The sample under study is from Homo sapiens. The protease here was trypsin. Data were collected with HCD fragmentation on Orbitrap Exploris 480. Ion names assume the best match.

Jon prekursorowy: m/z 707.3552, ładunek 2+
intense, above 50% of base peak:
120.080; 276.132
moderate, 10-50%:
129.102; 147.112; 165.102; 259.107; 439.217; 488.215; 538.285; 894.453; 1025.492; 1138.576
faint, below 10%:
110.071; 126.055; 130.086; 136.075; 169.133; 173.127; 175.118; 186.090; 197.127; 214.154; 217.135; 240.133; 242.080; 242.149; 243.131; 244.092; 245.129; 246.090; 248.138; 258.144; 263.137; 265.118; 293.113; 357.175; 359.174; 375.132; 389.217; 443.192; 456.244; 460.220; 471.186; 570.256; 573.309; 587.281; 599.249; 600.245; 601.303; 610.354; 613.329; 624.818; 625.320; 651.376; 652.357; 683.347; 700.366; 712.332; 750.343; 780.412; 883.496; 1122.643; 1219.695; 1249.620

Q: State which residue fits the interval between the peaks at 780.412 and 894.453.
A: The residue mass of asparagine (N) is 114.043, which matches the gap of 114.041.

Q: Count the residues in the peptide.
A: 11 residues in total.

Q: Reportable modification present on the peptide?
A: Nope.

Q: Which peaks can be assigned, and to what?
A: 120.08 [imm F] | 129.10 [y1-H2O] | 130.09 [y1-NH3] | 136.08 [imm Y] | 147.11 [y1] | 214.15 [int(QI-CO)] | 217.14 [int(IM-CO)] | 242.15 [int(QI)] | 243.13 [int(EI)] | 244.09 [int(NE)] | 245.13 [int(IM)] | 246.09 [int(MN)] | 248.14 [a2] | 258.14 [y2-H2O] | 259.11 [b2-NH3] | 263.14 [int(VY)] | 265.12 [int(YE-CO)] | 276.13 [b2] | 293.11 [int(YE)] | 357.18 [int(NEI)] | 359.17 [int(IMN)] | 375.13 [int(MNE)] | 389.22 [b3] | 439.22 [y3] | 456.24 [int(NEIV)] | 488.22 [int(IMNE)] | 538.29 [y4] | 624.82 [y10-H2O++] | 625.32 [y10-H2O++ isotope] | 780.41 [y6] | 894.45 [y7] | 1025.49 [y8] | 1249.62 [y10-NH3]

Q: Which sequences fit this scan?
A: FQIMNEIVYEK, 0.99